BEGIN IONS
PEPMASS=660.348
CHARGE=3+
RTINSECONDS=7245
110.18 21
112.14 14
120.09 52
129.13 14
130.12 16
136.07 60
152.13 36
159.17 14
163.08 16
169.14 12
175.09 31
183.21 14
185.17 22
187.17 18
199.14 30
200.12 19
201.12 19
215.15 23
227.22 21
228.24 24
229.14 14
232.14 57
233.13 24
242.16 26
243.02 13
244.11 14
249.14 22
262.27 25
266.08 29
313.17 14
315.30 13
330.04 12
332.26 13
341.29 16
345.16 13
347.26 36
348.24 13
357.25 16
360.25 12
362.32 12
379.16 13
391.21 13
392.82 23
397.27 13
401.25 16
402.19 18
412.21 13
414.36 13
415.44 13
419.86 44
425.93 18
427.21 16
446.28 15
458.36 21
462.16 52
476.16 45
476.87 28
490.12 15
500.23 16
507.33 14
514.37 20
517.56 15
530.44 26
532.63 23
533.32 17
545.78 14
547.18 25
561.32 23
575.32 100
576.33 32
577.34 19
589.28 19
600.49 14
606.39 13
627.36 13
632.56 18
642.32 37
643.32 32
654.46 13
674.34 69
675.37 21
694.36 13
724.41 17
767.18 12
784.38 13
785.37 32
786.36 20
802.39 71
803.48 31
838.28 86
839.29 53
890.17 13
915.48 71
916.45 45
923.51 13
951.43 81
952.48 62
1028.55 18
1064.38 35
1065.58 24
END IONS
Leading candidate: AH(+57.02)PDVFNILLQVLDDGR
How sure: 0.80
Alternative assignments: (+57.02)-AHPDVFNILLQVLDDGR (prob. 0.10)
Too few site-determining ions to place the modification firmly.
Peak identities (best match): 575.32 (y5), 838.28 (b7), 951.43 (b8), 802.39 (y7), 915.48 (y8), 674.34 (y6), 952.48 (b8 isotope), 232.14 (y2), 839.29 (b7 isotope), 120.09 (imm(F)), 462.16 (y4), 916.45 (y8 isotope), 476.16 (b8^2+), 419.86 (b7^2+), 347.26 (y3), 576.33 (y5 isotope), 803.48 (y7 isotope), 175.09 (y1), 266.08 (b2), 215.15 (y2-NH3), 458.36 (y8^2+), 675.37 (y6 isotope), 589.28 (b10^2+), 1028.55 (y9), 724.41 (b6), 784.38 (y7-H2O), 345.16 (b3-H2O)

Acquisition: Digestion: trypsin. Mass spectrometer: Orbitrap Fusion Lumos. Low-resolution MS/MS; allow 0.5 m/z on fragment masses.